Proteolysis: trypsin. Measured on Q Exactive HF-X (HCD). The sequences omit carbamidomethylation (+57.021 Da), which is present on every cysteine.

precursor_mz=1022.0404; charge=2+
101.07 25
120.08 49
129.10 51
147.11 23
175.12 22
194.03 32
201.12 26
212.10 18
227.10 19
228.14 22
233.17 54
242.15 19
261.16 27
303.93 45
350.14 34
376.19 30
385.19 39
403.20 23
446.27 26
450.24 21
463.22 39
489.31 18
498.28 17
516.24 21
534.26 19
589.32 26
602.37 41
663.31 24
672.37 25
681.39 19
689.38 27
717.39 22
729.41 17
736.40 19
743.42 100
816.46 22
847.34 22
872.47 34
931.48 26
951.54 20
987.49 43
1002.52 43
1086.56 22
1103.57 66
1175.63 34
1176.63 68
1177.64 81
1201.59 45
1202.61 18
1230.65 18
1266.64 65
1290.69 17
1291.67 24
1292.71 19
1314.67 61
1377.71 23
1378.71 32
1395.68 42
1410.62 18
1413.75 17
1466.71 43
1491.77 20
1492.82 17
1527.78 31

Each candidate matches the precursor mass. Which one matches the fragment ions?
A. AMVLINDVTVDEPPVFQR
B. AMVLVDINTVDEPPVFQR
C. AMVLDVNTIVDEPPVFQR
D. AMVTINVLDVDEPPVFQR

Candidate D.

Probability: 90%
Fragment assignments: 101.07 Q immonium, 120.08 F immonium, 175.12 y1, 385.19 b4-H2O, 403.20 b4, 450.24 y3, 498.28 b5-H2O, 729.41 b7, 743.42 y6, 872.47 y7, 987.49 y8, 1086.56 y9, 1201.59 y10, 1314.67 y11, 1413.75 y12, 1527.78 y13